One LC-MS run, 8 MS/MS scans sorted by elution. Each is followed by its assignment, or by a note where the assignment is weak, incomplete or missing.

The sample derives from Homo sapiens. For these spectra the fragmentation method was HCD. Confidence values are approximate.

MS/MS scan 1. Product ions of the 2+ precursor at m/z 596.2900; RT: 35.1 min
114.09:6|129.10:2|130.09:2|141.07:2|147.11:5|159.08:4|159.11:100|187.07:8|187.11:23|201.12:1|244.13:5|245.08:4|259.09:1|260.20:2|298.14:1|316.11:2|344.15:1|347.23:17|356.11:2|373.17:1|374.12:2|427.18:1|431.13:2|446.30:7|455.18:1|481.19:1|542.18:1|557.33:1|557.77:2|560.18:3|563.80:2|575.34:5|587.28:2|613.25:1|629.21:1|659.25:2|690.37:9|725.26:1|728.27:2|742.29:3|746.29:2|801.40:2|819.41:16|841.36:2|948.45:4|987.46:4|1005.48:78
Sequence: SVGEEDEVSIK
P(correct): 99%
What each peak is:
129.10	y1-H2O
130.09	y1-NH3
147.11	y1
159.08	int GE-CO
159.11	a2
187.07	int GE
187.11	b2
201.12	int SI
244.13	b3
245.08	int ED
259.09	int EE
260.20	y2
316.11	int GEE
344.15	int DEV
347.23	y3
356.11	int EED-H2O
373.17	b4
374.12	int EED
446.30	y4
557.33	y5-H2O
575.34	y5
587.28	p-H2O^2+
690.37	y6
728.27	b7-H2O
746.29	b7
801.40	y7-H2O
819.41	y7
948.45	y8
987.46	y9-H2O
1005.48	y9

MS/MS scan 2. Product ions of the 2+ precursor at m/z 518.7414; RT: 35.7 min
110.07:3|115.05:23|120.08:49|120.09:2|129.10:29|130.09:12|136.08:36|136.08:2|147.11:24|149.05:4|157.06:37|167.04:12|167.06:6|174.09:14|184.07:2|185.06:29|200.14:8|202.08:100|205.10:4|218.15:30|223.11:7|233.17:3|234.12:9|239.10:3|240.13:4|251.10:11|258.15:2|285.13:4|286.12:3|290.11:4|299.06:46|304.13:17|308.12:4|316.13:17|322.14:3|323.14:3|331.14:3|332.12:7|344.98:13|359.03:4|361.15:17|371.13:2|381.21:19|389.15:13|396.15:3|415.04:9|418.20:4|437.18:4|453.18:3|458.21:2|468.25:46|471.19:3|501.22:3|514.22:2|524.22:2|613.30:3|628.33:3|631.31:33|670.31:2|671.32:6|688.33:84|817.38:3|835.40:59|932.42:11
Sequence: SNFGYSYAK
P(correct): 99%
What each peak is:
120.08	Imm-F
129.10	y1-H2O
130.09	y1-NH3
136.08	Imm-Y
147.11	y1
174.09	a2
184.07	b2-H2O
185.06	b2-NH3
200.14	y2-H2O
202.08	b2
205.10	int FG
218.15	y2
223.11	int YS-CO
251.10	int YS
290.11	int GYS-H2O
304.13	int SYA-H2O
308.12	int GYS
322.14	int SYA
331.14	b3-H2O
332.12	b3-NH3
381.21	y3
389.15	b4-NH3
418.20	y7^2+
468.25	y4
613.30	y5-H2O
631.31	y5
688.33	y6
835.40	y7
932.42	y8-NH3

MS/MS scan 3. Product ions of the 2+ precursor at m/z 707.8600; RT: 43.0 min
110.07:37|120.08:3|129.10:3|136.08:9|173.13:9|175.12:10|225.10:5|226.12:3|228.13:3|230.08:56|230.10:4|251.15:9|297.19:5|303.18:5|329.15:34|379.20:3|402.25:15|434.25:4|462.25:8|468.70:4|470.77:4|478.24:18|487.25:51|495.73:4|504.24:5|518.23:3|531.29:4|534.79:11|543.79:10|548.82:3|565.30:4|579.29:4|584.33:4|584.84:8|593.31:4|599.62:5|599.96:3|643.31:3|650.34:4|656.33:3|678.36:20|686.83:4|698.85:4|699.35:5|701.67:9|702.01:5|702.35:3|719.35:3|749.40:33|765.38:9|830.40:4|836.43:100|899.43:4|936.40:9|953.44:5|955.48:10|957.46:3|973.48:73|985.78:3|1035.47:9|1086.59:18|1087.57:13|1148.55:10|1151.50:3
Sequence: DNVLHSAFEVGAR
P(correct): 99%
What each peak is:
110.07	Imm-H
120.08	Imm-F
175.12	y1
225.10	int HS
228.13	int VGA
230.08	b2
251.15	int LH
303.18	y3
329.15	b3
402.25	y4
478.24	y9-H2O^2+
487.25	y9^2+
531.29	y5
534.79	y10-H2O^2+
543.79	y10^2+
579.29	b5
650.34	y12^2+
678.36	y6
698.85	p-H2O^2+
699.35	p-NH3^2+
719.35	b7-H2O
749.40	y7
836.43	y8
955.48	y9-H2O
973.48	y9

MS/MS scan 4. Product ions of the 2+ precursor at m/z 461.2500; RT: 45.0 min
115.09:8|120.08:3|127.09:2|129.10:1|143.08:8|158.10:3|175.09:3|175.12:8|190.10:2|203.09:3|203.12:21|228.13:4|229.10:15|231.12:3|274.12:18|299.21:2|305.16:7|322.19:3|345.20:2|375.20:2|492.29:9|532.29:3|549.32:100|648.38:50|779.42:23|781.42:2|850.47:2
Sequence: AAMVGGLFR
P(correct): 90%
What each peak is:
115.09	a2
120.08	Imm-F
143.08	b2
175.09	int AM-CO
175.12	y1
203.09	int AM
203.12	int MV-CO
228.13	int GGL
231.12	int MV
274.12	b3
305.16	y2-NH3
322.19	y2
375.20	int GGLF
492.29	y4
532.29	y5-NH3
549.32	y5
648.38	y6
779.42	y7
850.47	y8

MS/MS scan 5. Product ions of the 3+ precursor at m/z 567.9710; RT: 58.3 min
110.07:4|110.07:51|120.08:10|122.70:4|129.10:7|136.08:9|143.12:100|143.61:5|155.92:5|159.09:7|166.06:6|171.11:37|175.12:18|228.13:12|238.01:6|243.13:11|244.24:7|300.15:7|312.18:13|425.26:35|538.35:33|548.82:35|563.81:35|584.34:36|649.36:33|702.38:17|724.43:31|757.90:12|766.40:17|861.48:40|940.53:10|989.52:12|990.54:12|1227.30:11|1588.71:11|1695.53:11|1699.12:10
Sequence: GLEYLHQHWILHR
P(correct): 99%
What each peak is:
110.07	Imm-H
136.08	Imm-Y
143.12	a2
159.09	Imm-W
171.11	b2
175.12	y1
243.13	int LE
300.15	b3
312.18	y2
425.26	y3
538.35	y4
563.81	y8^2+
724.43	y5
766.40	y11^2+
861.48	y6

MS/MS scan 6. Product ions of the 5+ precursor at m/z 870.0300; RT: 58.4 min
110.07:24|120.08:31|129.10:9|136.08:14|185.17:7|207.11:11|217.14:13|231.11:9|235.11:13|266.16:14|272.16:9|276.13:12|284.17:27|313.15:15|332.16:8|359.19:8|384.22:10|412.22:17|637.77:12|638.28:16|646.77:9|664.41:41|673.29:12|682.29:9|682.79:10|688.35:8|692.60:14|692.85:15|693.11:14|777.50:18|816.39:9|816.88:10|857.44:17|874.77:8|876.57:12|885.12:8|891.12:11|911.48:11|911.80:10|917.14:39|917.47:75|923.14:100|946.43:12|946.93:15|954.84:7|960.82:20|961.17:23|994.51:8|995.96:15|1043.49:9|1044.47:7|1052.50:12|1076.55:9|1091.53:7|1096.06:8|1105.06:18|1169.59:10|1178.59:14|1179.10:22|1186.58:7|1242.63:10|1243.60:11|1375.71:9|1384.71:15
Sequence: YFQQYGC[+57.0215]TFTAVIPTNVFGPHDNFNIEDGHVLPGLIHK
P(correct): 60%
What each peak is:
110.07	Imm-H
120.08	Imm-F
129.10	y1-H2O
136.08	Imm-Y
266.16	y2-H2O
272.16	int TAV
284.17	y2
313.15	int PTN
412.22	int PTNV
664.41	y6
777.50	y7
876.57	y8
923.14	y25^3+
960.82	y26^3+
1076.55	y19^2+
1096.06	y20-H2O^2+
1105.06	y20^2+
1169.59	y21-H2O^2+
1178.59	y21^2+
1179.10	y21^2+ isotope

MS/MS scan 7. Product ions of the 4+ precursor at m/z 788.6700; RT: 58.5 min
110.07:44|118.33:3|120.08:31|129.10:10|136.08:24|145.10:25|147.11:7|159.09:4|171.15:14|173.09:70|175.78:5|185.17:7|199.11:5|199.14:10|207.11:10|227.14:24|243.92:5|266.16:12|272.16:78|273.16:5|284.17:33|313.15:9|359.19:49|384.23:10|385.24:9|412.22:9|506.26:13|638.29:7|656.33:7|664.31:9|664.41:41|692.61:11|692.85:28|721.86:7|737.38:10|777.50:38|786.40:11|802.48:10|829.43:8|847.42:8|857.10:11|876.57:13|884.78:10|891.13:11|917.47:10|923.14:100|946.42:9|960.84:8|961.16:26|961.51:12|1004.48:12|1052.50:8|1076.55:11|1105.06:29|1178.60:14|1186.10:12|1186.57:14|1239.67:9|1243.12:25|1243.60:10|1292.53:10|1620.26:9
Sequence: TAVIPTNVFGPHDNFNIEDGHVLPGLIHK
P(correct): 90%
What each peak is:
110.07	Imm-H
120.08	Imm-F
129.10	y1-H2O
145.10	a2
147.11	y1
173.09	b2
199.11	int PT
266.16	y2-H2O
272.16	b3
284.17	y2
313.15	int PTN
385.24	b4
412.22	int PTNV
664.41	y6
777.50	y7
857.10	y23^3+
876.57	y8
923.14	y25^3+
960.84	y26^3+
1076.55	y19^2+
1105.06	y20^2+
1178.60	y21^2+

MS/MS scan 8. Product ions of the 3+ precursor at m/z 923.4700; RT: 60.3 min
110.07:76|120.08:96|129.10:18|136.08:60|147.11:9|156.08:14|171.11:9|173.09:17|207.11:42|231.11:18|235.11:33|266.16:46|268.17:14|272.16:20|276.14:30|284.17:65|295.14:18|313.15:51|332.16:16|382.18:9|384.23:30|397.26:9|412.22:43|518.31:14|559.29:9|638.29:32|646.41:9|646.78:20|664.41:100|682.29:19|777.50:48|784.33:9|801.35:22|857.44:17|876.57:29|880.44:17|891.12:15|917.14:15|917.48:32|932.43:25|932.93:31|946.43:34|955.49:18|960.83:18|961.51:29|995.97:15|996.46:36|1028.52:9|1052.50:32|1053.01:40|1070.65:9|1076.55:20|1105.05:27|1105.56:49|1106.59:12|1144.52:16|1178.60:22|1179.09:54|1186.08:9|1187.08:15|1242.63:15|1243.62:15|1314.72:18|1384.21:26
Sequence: PTNVFGPHDNFNIEDGHVLPGLIHK selected as M+1
P(correct): 85%
What each peak is:
110.07	Imm-H
120.08	Imm-F
129.10	y1-H2O
147.11	y1
171.11	a2
266.16	y2-H2O
268.17	int LPG
284.17	y2
295.14	b3-H2O
313.15	b3
384.23	a4
397.26	y3
412.22	b4
518.31	int PGLIH
559.29	b5
664.41	y6
777.50	y7
876.57	y8
917.14	p-H2O^3+
917.48	p-NH3^3+
946.43	b17^2+
995.97	b18^2+
996.46	b18^2+ isotope
1052.50	b19^2+
1070.65	y10
1076.55	y19^2+
1105.05	y20^2+
1105.56	y20^2+ isotope
1178.60	y21^2+
1186.08	b22^2+
1242.63	b23^2+
1314.72	y12
1384.21	p^2+